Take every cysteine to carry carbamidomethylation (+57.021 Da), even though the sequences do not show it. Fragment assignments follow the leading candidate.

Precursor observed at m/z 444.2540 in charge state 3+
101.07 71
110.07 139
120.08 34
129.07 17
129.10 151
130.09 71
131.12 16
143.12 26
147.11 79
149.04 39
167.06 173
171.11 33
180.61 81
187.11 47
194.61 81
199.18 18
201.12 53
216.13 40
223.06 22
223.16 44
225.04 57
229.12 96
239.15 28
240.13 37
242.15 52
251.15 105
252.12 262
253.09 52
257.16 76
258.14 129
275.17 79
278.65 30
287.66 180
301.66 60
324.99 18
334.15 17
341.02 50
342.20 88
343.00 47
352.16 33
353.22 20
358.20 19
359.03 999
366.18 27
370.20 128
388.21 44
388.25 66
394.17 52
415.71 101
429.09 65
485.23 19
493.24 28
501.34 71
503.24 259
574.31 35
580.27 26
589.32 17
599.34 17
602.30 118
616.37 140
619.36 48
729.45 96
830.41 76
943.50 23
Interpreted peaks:
- y(1) +K, 147.11
- y(2) +Q, 275.17
- y(3) +L, 388.25
- y(4) +L, 501.34
- y(5) +D, 616.37
- y(6) +L, 729.45
- b(2) +HL, 251.15
- b(3) +H, 388.21
- b(3)^2, 194.61
- b(4) +D, 503.24
- b(4)^2, 252.12
- b(5) +V, 602.30
- b(5)^2, 301.66
- b(6)^2 +L, 358.20
- b(7) +D, 830.41
- b(7)^2, 415.71
- b(8) +L, 943.50
- y(1)-H2O, 129.10
- y(1)-NH3, 130.09
- y(2)-H2O, 257.16
- y(2)-NH3, 258.14
- y(5)-NH3, 599.34
- b(3)-H2O, 370.20
- b(4)-H2O, 485.23
- a(2), 223.16
- a(5), 574.31
- internal-LD-CO, 201.12
- internal-LD, 229.12
- internal-LQ, 242.15
- internal-HD, 253.09
- internal-LDL, 342.20
- internal-HDV, 352.16
- internal-LHD, 366.18
- imm(Q), 101.07
- imm(H), 110.07
Top hit: HLHDVLDLLQK - very strong
Formula: C60H99N17O17
Calculated mass: 1329.7405 Da
Precursor error: -0.2 ppm
Bond coverage: 9 of 10
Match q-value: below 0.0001
Protein: Spectrin beta chain (sptbn2, A0A8C4DBY1)
Location: 597-607
Measured neutral mass: 1329.740 Da
Residues the ladder does not order: H1-L2

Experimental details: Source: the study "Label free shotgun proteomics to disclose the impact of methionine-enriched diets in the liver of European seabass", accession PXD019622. Source organism: Dicentrarchus labrax. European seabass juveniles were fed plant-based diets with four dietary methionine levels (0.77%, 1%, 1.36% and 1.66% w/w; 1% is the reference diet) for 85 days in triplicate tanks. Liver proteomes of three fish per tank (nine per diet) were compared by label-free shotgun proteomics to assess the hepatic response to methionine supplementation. Sample conditions: material: liver; time: 85 days of feeding. Proteolytic enzyme: trypsin. The mass spectrometer used for acquisition was Q Exactive.